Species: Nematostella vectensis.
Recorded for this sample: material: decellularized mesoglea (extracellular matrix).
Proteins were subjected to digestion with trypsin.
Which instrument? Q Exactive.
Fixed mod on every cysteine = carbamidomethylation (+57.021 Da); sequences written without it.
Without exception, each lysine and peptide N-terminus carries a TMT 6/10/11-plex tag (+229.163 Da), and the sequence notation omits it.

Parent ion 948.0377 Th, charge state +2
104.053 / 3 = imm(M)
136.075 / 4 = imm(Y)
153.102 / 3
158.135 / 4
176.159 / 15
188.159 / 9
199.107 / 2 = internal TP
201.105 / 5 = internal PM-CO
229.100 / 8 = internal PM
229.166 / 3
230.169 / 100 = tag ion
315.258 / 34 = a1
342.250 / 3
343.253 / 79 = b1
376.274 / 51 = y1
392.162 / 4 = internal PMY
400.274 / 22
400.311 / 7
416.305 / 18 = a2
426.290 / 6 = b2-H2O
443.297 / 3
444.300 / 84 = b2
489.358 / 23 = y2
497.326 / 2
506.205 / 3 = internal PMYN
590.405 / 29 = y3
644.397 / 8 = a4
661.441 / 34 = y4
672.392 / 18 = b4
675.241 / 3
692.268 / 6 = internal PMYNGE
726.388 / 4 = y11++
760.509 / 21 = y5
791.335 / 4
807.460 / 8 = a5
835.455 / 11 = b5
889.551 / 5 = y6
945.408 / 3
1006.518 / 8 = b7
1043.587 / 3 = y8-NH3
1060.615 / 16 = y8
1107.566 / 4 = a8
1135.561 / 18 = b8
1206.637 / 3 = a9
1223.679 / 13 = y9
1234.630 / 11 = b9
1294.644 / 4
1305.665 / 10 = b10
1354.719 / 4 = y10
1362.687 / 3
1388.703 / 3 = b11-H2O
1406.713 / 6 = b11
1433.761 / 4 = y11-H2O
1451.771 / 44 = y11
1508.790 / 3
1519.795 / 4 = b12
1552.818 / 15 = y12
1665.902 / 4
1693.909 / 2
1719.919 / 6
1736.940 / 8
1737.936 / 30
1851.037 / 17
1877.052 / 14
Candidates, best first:
1. LTPMYNGEVATLK	0.99
Mods: only the fixed ones | Theoretical neutral mass: 1894.0640 Da | Explained intensity: 81% | Bonds covered: 11 of 12 | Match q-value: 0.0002 | Protein's organism: Nematostella vectensis | Precursor neutral mass: 1894.061 Da | Order not shown by the fragments: N6-G7